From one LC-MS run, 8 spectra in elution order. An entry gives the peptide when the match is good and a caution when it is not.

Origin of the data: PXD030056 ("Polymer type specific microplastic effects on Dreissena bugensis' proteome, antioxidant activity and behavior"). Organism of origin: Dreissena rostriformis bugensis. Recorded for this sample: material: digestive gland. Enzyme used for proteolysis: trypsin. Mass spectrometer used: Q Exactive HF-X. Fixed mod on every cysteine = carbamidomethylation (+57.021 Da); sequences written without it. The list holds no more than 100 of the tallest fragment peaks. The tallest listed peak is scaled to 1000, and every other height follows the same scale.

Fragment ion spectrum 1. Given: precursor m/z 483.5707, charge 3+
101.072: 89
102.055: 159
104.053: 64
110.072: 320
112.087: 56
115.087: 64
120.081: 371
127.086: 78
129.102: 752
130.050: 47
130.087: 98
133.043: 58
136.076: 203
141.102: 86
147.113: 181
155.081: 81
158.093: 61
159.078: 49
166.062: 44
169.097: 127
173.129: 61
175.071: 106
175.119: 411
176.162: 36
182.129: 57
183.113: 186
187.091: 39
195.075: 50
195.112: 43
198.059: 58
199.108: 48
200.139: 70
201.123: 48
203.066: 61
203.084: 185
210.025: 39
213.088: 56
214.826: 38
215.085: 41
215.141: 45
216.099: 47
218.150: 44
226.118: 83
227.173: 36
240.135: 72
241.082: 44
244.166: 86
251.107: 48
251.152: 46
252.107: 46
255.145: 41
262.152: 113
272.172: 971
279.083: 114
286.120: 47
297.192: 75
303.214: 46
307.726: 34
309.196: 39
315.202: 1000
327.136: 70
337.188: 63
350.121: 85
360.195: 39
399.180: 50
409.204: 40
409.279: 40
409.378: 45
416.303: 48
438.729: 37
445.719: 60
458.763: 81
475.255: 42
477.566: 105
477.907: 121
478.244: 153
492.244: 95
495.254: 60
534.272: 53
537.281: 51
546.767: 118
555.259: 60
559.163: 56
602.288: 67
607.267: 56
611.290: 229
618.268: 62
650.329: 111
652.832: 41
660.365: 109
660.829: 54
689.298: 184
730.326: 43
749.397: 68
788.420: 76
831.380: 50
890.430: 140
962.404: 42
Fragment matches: no assignments
Sequence: no confident match
Measured neutral mass: 1447.690 Da

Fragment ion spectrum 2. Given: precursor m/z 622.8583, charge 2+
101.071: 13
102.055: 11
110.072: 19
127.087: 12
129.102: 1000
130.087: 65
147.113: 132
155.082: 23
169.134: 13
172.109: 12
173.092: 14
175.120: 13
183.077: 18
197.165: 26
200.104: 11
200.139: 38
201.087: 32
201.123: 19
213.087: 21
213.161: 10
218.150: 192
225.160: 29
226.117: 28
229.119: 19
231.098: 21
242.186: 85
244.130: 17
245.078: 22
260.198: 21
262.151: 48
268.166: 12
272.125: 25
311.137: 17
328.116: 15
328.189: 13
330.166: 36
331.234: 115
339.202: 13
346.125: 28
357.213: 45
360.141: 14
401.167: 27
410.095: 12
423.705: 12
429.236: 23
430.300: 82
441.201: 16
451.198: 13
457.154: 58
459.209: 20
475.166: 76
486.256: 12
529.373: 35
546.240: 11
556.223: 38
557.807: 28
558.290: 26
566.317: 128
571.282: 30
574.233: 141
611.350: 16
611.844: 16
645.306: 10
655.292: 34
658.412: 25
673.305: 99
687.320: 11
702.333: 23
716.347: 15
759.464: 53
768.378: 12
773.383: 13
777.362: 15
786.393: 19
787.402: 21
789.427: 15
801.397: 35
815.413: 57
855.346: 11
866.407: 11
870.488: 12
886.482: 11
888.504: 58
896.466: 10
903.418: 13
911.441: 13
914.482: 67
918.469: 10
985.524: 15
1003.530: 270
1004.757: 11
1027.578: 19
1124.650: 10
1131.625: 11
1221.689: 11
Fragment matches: y1 +K 147.113, y2 +L 260.198, y4 +GI 430.300, y6 +LD 658.412, b2 +ET 231.098, b3 +V 330.166, b4 +E 459.209, b7 +KLD 815.413, b9 +GI 985.524, y1-H2O 129.102, y1-NH3 130.087, y2-H2O 242.186, b2-H2O 213.087, b4-H2O 441.201, a1 102.055
Sequence: ETVEKLDGILK
Chance of being right: 0.90
Other candidates: n/a
Mods: none
Measured neutral mass: 1243.702 Da

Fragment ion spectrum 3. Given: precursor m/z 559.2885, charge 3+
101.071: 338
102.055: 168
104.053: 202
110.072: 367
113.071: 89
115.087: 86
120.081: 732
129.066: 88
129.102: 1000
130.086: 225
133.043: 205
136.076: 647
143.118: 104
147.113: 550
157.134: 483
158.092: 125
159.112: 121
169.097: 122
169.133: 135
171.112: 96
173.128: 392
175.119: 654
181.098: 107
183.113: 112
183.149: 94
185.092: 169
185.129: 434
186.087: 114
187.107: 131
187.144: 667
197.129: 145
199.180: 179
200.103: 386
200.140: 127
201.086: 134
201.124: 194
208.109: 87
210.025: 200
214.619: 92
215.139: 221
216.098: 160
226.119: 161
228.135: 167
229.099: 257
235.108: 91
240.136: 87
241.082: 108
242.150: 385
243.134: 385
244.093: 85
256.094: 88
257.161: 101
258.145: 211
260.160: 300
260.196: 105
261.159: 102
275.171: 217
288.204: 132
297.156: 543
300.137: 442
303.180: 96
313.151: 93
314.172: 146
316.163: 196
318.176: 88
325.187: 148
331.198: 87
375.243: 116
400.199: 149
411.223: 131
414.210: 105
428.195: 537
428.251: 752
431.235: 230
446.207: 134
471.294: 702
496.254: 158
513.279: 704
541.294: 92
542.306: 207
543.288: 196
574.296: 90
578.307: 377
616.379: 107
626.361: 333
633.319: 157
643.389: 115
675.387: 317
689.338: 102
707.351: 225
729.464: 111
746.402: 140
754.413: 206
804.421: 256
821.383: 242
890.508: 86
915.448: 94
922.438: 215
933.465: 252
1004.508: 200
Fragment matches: no assignments
Sequence: not identified
Measured neutral mass: 1674.844 Da
A peptide near this m/z would explain some peaks: LAEEGFPVQK, charge 2, m/z 559.30; its peaks: y1 147.113, b2 185.129, y2 275.171, b3 314.172, y4 471.294, y6 675.387, y7 804.421, y8 933.465, y9 1004.508

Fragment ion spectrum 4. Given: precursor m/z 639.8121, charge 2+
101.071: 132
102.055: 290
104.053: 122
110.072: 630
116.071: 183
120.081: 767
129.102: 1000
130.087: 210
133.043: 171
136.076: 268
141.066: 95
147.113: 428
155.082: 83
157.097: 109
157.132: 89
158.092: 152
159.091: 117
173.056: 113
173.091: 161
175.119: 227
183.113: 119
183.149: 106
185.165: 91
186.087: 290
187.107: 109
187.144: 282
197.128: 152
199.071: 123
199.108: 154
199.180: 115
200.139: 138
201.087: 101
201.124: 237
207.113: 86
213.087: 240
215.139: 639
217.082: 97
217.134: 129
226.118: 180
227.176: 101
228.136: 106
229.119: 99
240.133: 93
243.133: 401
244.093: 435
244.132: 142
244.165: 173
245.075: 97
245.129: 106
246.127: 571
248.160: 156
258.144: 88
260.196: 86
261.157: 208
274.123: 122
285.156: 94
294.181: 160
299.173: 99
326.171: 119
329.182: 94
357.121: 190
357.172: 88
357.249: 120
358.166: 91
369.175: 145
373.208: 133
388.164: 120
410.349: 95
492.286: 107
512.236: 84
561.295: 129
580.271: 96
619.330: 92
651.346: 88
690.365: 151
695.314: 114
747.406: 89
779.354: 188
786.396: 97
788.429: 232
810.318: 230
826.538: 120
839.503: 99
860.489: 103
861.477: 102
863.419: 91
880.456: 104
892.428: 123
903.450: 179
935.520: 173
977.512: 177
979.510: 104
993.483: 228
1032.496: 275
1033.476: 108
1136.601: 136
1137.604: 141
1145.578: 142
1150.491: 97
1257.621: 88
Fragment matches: y1 +K 147.113, y2 +N 261.157, y5 +NLM 619.330, y6 +C 779.354, y7 +L 892.428, y8 +T 993.483, b2 +DG 173.056, y1-H2O 129.102, y1-NH3 130.087, y2-NH3 244.132, y10-H2O 1145.578, b4-H2O 369.175, a3 258.144, imm. M 104.053, imm. C(cam) 133.043
Sequence: DGITLCNLMNK
Chance of being right: 0.90
Other candidates: n/a
Mods: only the fixed ones
Measured neutral mass: 1277.610 Da
Further peaks fit a co-eluting peptide: LEATLDELEDNLEREK, charge 3, m/z 639.65; its peaks: b2 243.133, y4 561.295, y6 788.429, y7 903.450, y8 1032.496

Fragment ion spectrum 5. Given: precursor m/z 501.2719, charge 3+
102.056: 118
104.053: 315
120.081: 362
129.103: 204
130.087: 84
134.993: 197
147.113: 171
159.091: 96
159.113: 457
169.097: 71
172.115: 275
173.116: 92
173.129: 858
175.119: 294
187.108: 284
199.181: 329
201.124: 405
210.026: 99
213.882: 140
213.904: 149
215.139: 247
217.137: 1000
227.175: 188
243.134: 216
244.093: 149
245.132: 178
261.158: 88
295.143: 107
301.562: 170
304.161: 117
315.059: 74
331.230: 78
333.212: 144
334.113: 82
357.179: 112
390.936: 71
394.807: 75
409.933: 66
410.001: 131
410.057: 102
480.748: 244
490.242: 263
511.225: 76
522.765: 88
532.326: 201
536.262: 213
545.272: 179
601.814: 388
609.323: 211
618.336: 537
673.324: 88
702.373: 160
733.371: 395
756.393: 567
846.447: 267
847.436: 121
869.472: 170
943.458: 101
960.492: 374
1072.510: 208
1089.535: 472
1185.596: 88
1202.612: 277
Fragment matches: no assignments
Sequence: unassigned
Measured neutral mass: 1500.794 Da

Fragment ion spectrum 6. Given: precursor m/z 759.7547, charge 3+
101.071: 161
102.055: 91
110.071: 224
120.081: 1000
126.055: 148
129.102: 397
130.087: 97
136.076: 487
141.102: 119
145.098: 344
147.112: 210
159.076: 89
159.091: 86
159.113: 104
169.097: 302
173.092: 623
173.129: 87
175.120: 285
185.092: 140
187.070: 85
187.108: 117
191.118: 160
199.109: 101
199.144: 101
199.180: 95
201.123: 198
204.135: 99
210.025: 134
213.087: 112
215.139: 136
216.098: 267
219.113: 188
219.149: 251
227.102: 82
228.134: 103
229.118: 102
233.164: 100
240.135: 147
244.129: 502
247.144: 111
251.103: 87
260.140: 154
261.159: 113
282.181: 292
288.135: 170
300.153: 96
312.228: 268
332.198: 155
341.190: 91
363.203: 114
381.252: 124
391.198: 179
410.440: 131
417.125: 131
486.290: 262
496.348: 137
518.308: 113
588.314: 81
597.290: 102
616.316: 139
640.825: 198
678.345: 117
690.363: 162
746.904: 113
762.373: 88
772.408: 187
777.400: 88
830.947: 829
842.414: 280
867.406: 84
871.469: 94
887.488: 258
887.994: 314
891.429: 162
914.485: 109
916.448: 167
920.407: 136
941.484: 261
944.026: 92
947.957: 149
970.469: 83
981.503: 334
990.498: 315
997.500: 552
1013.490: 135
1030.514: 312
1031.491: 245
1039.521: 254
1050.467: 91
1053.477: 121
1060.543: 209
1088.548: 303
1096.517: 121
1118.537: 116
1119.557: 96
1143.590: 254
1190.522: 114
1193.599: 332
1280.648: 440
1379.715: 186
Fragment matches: no assignments
Sequence: not identified
Measured neutral mass: 2276.242 Da

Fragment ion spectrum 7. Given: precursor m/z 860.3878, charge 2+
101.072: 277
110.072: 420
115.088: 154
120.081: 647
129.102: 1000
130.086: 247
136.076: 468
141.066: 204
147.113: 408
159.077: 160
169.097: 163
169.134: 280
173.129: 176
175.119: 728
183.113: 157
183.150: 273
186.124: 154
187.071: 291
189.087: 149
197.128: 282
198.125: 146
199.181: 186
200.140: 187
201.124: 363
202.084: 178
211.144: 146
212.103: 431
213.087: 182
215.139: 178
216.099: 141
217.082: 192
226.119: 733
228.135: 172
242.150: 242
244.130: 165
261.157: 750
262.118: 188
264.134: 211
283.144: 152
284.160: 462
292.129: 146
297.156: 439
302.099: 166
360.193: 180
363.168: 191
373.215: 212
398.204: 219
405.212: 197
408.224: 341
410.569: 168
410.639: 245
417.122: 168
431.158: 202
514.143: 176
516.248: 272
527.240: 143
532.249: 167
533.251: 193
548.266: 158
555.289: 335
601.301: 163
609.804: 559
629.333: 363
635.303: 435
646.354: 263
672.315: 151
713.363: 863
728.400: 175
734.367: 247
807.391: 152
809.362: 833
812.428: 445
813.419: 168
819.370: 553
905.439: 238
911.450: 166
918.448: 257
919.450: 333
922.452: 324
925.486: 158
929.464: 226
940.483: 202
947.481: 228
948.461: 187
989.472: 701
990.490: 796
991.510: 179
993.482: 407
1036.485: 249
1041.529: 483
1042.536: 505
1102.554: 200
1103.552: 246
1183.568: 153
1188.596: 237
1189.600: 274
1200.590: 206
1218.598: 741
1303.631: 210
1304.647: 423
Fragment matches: no assignments
Sequence: no peptide assigned
Measured neutral mass: 1718.761 Da

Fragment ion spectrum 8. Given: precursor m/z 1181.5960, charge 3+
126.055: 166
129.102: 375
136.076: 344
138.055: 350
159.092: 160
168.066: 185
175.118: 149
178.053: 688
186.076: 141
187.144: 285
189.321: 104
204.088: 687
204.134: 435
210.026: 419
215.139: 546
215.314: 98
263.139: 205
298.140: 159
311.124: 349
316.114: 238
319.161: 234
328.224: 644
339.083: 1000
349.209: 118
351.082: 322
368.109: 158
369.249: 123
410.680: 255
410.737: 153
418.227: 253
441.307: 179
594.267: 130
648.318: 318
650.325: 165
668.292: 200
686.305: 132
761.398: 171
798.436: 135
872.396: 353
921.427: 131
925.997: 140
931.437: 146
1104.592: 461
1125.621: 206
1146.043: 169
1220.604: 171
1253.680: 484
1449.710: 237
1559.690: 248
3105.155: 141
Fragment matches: no assignments
Sequence: no peptide assigned
Measured neutral mass: 3541.766 Da